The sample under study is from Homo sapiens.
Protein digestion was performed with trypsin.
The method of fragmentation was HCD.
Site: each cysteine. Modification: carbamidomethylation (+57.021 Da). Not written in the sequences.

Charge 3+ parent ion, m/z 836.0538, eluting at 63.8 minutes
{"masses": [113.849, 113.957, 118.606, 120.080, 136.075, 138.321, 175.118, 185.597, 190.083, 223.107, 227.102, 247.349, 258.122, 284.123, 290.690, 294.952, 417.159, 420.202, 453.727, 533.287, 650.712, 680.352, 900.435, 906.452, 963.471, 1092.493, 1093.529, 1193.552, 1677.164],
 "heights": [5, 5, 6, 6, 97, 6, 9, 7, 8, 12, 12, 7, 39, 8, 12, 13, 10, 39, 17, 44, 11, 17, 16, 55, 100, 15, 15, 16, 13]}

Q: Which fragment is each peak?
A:
y_1 +R	175.118
y_3 +MN	420.202
y_4 +L	533.287
y_5 +F	680.352
y_7 +PE	906.452
y_7²⁺	453.727
y_8 +G	963.471
y_9 +E	1092.493
y_10 +T	1193.552
b_2 +WA	258.122
b_8	900.435
PE internal	227.102
EGP internal	284.123
immonium F	120.080
immonium Y	136.075

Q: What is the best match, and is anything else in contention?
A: WAAELSELYSYTEGPEFLMNR
Posterior probability: 0.99

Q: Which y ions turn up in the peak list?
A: y1, y3, y4, y5, y7, y8, y9 and y10.